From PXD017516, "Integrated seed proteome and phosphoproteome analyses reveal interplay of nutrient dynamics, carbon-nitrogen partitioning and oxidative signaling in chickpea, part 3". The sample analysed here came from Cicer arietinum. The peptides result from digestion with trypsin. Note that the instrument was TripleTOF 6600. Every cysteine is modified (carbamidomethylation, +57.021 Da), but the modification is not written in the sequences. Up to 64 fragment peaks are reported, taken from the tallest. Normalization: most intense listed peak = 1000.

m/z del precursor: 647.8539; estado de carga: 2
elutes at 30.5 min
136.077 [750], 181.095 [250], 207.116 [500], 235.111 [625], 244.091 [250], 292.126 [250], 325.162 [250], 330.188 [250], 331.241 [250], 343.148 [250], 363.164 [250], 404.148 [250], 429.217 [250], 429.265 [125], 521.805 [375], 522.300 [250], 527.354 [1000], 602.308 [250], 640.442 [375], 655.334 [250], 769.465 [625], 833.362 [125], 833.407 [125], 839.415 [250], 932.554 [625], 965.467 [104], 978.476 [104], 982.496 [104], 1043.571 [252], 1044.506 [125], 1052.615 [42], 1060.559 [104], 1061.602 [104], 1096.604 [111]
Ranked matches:
  AYQYEIPVLAK - 99%
PTMs: none
Calculated mass: 1293.6969 Da
Source protein: Glutaredoxin-like protein (LOC101495669, A0A1S2Y7E1)
Residues: 98-108
Species: Cicer arietinum
Order not fixed by the main ion series: A1-Y2, Y4-E5, P7-V8, L9-K11
Assigned peaks: 331.241 y3 +LAK, 527.354 y5 +PV, 640.442 y6 +I, 932.554 y8 +YE, 235.111 b2 +AY, 363.164 b3 +Q, 1043.571 y9-NH3, 521.805 y9-H2O²⁺, 522.300 y9-NH3²⁺, 1060.559 b9-NH3, 207.116 a2, 136.077 imm(Y)